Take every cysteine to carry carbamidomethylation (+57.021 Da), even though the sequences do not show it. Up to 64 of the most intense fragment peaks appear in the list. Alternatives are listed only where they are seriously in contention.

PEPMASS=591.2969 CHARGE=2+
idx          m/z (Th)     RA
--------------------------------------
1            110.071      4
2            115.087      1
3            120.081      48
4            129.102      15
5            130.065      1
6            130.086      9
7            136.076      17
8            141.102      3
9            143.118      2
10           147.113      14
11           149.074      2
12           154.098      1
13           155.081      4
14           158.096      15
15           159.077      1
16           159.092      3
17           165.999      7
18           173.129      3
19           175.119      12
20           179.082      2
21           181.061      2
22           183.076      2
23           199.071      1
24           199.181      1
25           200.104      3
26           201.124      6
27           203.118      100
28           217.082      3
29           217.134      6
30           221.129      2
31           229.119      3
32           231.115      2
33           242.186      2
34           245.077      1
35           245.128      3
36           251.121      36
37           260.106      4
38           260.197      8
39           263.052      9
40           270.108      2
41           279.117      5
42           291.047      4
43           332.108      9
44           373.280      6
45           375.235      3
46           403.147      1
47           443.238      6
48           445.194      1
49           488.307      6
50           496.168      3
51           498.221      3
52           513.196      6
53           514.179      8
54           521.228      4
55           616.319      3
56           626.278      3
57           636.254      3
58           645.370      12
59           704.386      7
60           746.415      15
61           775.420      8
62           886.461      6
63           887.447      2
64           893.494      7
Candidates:
  FMQASEDLLK 0.99
Mods: none
Monoisotopic mass: 1180.5798 Da
Bond coverage: 7 of 9
Observed mass: 1180.579 Da
Ion assignments:
- Imm-F, 120.081
- y1-H2O, 129.102
- y1-NH3, 130.086
- y1, 147.113
- y2-H2O, 242.186
- a2, 251.121
- y2, 260.197
- b2, 279.117
- int SED, 332.108
- y3, 373.280
- int ASED, 403.147
- y8-H2O^2, 443.238
- int SEDL, 445.194
- y4, 488.307
- y6, 704.386
- y7, 775.420
- y8-NH3, 886.461

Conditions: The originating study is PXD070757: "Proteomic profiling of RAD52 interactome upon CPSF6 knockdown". The sample comes from Homo sapiens. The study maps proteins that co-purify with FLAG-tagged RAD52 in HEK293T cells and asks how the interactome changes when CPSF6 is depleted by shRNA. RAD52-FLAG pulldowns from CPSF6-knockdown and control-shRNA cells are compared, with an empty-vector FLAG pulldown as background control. Experimental condition: strain: HEK293T; material: cells; genotype: control shRNA; treatment: RAD52-FLAG bait; extract: anti-FLAG immunoprecipitation. Cleavage enzyme: trypsin. The fragmentation method was HCD, and the measurements were made on Q Exactive.